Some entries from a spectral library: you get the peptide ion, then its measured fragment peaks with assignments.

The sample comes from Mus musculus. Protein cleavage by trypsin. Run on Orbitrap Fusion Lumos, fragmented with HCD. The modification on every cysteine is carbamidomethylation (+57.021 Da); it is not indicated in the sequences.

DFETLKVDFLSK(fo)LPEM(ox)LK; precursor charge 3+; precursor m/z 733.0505
198.123 : 2
199.179 : 2
212.102 : 3
213.086 : 2
226.117 : 3 internal-SK(fo)-18
227.101 : 3 internal-PE
235.106 : 33 a2
242.185 : 6 y2-18
244.128 : 11 internal-SK(fo)
249.158 : 3
260.195 : 2 y2
263.101 : 10 b2
310.138 : 3
317.166 : 11 y5^2
339.201 : 2 internal-LSK(fo)-18
343.232 : 6 y3-64
357.211 : 3 internal-LSK(fo)
373.707 : 2 y6^2
374.136 : 13 b3-18
392.143 : 5 b3
407.230 : 8 y3
423.222 : 2
459.224 : 3
472.274 : 2 y4-64
475.180 : 8 b4-18
487.219 : 8 internal-LPEM(ox)
490.263 : 5 internal-KVDF
493.190 : 7 b4
536.272 : 4 y4
569.326 : 43 y5-64
588.263 : 9 b5-18
603.347 : 10
606.273 : 6 b5
615.314 : 4 y5-18
633.324 : 100 y5
670.351 : 2
682.410 : 11 y6-64
686.370 : 3
690.378 : 2
704.387 : 2
704.434 : 4
746.408 : 26 y6
815.427 : 4 b7-18
817.469 : 3
833.435 : 10 b7
838.498 : 4 y7-64
902.495 : 10 y7
925.529 : 15 y8-64
946.516 : 2
948.461 : 19 b8
959.537 : 2
985.524 : 3
989.527 : 26 y8
1067.534 : 4 a9
1069.515 : 3
1077.519 : 3 b9-18
1095.529 : 24 b9
1102.610 : 3 y9
1208.612 : 9 b10
1277.638 : 5 b11-18
1294.660 : 16
1312.670 : 11
1364.702 : 3 y11
1451.733 : 3 b12
Reliability: 90%